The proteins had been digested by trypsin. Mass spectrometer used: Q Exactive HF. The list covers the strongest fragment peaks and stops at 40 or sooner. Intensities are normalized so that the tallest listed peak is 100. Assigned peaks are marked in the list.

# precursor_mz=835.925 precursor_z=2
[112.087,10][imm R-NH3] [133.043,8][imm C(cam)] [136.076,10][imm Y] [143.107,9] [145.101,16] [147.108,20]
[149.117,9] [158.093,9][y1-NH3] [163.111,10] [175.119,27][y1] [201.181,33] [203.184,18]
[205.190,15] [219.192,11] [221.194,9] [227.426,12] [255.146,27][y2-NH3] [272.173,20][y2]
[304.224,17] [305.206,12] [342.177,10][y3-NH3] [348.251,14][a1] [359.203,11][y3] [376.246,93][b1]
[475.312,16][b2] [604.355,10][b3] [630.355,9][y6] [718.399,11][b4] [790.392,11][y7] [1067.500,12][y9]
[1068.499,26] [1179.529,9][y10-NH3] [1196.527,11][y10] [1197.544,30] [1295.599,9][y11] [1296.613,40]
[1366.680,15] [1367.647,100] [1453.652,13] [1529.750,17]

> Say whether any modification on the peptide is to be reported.
Yes (an iTRAQ 8-plex tag on the N-terminus and carbamidomethylation on C6).

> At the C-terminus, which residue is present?
Residue: arginine (R).

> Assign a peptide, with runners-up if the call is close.
(+304.21)-AVENYC(+57.02)ASISPR
Posterior probability: 0.99
Alternatives: none

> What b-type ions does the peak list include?
b1, b2, b3 and b4.

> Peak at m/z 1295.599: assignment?
The ion y11 accounts for m/z 1295.599: the last 11 residues (VENYCASISPR), charge 1+.